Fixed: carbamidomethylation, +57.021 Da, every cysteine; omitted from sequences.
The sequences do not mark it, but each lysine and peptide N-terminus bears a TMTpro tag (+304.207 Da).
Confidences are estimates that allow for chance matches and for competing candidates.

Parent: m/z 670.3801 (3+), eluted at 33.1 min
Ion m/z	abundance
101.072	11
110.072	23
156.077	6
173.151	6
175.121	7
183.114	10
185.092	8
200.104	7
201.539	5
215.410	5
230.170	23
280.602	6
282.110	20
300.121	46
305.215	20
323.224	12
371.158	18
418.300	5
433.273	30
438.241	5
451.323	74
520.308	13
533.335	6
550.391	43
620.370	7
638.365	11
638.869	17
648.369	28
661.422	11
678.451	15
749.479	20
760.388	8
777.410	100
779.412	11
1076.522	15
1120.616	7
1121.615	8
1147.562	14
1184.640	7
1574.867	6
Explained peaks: y1 +K 451.32, y2 +V 550.39, y3 +Q 678.45, b1 +Q 433.27, b2 +S 520.31, b3 +Q 648.37, b4 +E 777.41, b7 +PSD 1076.52, b8 +A 1147.56, y3-NH3 661.42, b4-NH3 760.39, a3 620.37, int(PS) 185.09, int(AQ) 200.10, int(PSD-H2O) 282.11, int(PSD) 300.12, int(PSDA) 371.16, Q immonium 101.07, intact tag 305.22
Possible identities:
1. QSQEPSDALAQVK [0.99]
Calculated monoisotopic mass: 2008.1086 Da; Precursor mass error: +4.9 ppm; Share of listed intensity explained: 70%; Cleavages seen: 9 of 12

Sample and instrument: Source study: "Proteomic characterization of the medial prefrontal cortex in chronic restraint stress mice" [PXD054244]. The biological source of the sample is Mus musculus. The sample: material: medial prefrontal cortex. Digested with trypsin. Acquisition was done on Orbitrap Fusion Lumos.